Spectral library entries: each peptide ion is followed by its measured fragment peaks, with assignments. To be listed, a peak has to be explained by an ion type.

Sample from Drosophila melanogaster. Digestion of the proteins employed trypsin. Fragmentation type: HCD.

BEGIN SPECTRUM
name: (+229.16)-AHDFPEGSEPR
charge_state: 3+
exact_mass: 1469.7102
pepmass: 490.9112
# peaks
110.0716 (100) [Imm-H]
112.0873 (9) [Imm-R-NH3]
120.0811 (28) [Imm-F]
158.0927 (20) [y1-NH3]
175.1194 (54) [y1]
219.6372 (21) [b2++]
230.1706 (38) [cleaved tag]
255.1456 (13) [y2-NH3]
272.1722 (24) [y2]
273.2135 (4) [a1]
277.1507 (16) [b3++]
301.2079 (11) [b1]
438.2665 (10) [b2]
545.2687 (9) [y5]
553.2950 (26) [b3]
674.3110 (8) [y6]
700.3648 (3) [b4]
771.3648 (8) [y7]
END SPECTRUM
Conf.: confident

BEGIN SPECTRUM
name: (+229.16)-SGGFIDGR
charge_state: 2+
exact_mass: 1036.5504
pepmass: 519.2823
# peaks
112.0873 (11) [Imm-R-NH3]
120.0811 (23) [Imm-F]
157.1085 (3) [y1-H2O]
158.0925 (25) [y1-NH3]
175.1190 (19) [y1]
215.1140 (17) [y2-NH3]
229.1186 (1) [internal ID]
230.1704 (25) [cleaved tag]
232.1405 (100) [y2]
262.1189 (8) [internal GGF]
289.2073 (5) [a1]
317.2020 (5) [b1]
330.1407 (5) [y3-NH3]
347.1669 (3) [y3]
374.2242 (4) [b2]
375.2037 (2) [internal GGFI]
403.2505 (4) [a3]
431.2450 (22) [b3]
550.3189 (31) [a4]
578.3138 (23) [b4]
664.3423 (2) [y6]
721.3637 (2) [y7]
806.4246 (4) [b6]
END SPECTRUM
Conf.: confident

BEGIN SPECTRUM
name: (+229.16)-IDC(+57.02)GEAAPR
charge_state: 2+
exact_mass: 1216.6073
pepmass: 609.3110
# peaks
112.0871 (17) [Imm-R-NH3]
133.0432 (5) [Imm-C(cam)]
141.1024 (2) [internal AP-CO]
157.1084 (3) [y1-H2O]
158.0927 (20) [y1-NH3]
159.0768 (2) [internal GE-CO]
169.0973 (2) [internal AP]
175.1192 (40) [y1]
187.0717 (9) [internal GE]
201.0874 (5) [internal EA]
218.0599 (3) [internal C(+57.02)G]
230.1703 (90) [cleaved tag]
254.1613 (2) [y2-H2O]
255.1455 (96) [y2-NH3]
258.1088 (5) [internal GEA]
272.1721 (38) [y2]
276.0655 (8) [internal DC(+57.02)]
315.2596 (23) [a1]
326.1831 (14) [y3-NH3]
329.1459 (2) [internal GEAA]
333.0866 (4) [internal DC(+57.02)G]
343.2093 (10) [y3]
343.2549 (21) [b1]
347.1029 (9) [internal C(+57.02)GE]
414.2467 (55) [y4]
418.1399 (9) [internal C(+57.02)GEA]
458.2822 (53) [b2]
462.1292 (8) [internal DC(+57.02)GE]
543.2873 (2) [y5]
590.3190 (6) [a3]
600.3104 (18) [y6]
600.7981 (3) [parent-NH3++]
618.3130 (13) [b3]
647.3409 (3) [a4]
675.3353 (35) [b4]
743.3140 (5) [y7-NH3]
760.3416 (97) [y7]
776.3827 (32) [a5]
804.3779 (100) [b5]
847.4203 (21) [a6]
858.3405 (7) [y8-NH3]
875.3627 (23) [y8]
875.4154 (69) [b6]
918.4578 (14) [a7]
946.4517 (39) [b7]
END SPECTRUM
Conf.: confident

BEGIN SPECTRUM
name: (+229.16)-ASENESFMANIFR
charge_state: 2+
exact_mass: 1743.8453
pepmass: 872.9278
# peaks
112.0871 (9) [Imm-R-NH3]
120.0810 (77) [Imm-F]
158.0928 (19) [y1-NH3]
175.1194 (65) [y1]
186.0876 (10) [internal AN]
199.0717 (5) [internal SE-H2O]
217.0824 (7) [internal SE]
230.1703 (100) [cleaved tag]
235.1081 (6) [internal SF]
244.0933 (6) [internal EN]
273.2121 (28) [a1]
299.1726 (4) [internal ANI]
301.2076 (30) [b1]
305.1614 (21) [y2-NH3]
313.1146 (6) [internal SEN-H2O]
317.1295 (8) [internal MAN]
322.1878 (9) [y2]
331.1259 (5) [internal SEN]
360.2465 (6) [a2]
388.2403 (16) [b2]
418.2457 (4) [y3-NH3]
435.2720 (7) [y3]
437.1881 (4) [internal SFMA]
489.2880 (12) [a3]
517.2835 (22) [b3]
532.2885 (13) [y4-NH3]
549.3150 (4) [y4]
603.3336 (5) [a4]
620.3525 (9) [y5]
631.3251 (17) [b4]
732.3768 (15) [a5]
751.3936 (8) [y6]
760.3686 (26) [b5]
819.4050 (4) [a6]
820.4092 (5) [a6 isotope]
829.3903 (22) [b6-H2O]
847.4030 (25) [b6]
898.4612 (11) [y7]
966.4744 (11) [a7]
967.4783 (13) [y8-H2O]
976.4630 (6) [b7-H2O]
985.4952 (17) [y8]
994.4695 (34) [b7]
1114.5359 (6) [y9]
1125.5111 (10) [b8]
1196.5487 (8) [b9]
1228.5820 (6) [y10]
1310.5844 (5) [b10]
1444.6548 (8) [y12]
END SPECTRUM
Conf.: confident

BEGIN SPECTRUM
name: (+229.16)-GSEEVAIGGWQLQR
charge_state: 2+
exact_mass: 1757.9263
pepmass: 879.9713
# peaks
101.0714 (19) [Imm-Q]
159.0918 (88) [Imm-W]
175.1191 (59) [y1]
230.1705 (43) [cleaved tag]
286.1507 (26) [y2-NH3]
287.1916 (20) [b1]
301.1294 (26) [internal GGW]
346.2290 (22) [a2]
503.2668 (24) [b3]
604.3153 (23) [a4]
632.3093 (100) [b4]
703.3850 (21) [a5]
731.3785 (70) [b5]
802.4153 (50) [b6]
972.5173 (19) [b8]
1029.5419 (20) [b9]
END SPECTRUM
Conf.: confident

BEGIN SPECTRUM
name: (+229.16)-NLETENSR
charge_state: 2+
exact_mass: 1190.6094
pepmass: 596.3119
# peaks
102.0555 (9) [Imm-E]
112.0872 (14) [Imm-R-NH3]
158.0925 (33) [y1-NH3]
175.1190 (57) [y1]
230.1704 (100) [cleaved tag]
245.1250 (15) [y2-NH3]
262.1509 (9) [y2]
316.2179 (14) [a1]
344.2130 (48) [b1]
359.1671 (19) [y3-NH3]
376.1939 (15) [y3]
429.3026 (19) [a2]
457.2979 (29) [b2]
586.3398 (35) [b3]
606.2831 (18) [y5]
687.3887 (21) [b4]
816.4312 (11) [b5]
END SPECTRUM
Conf.: confident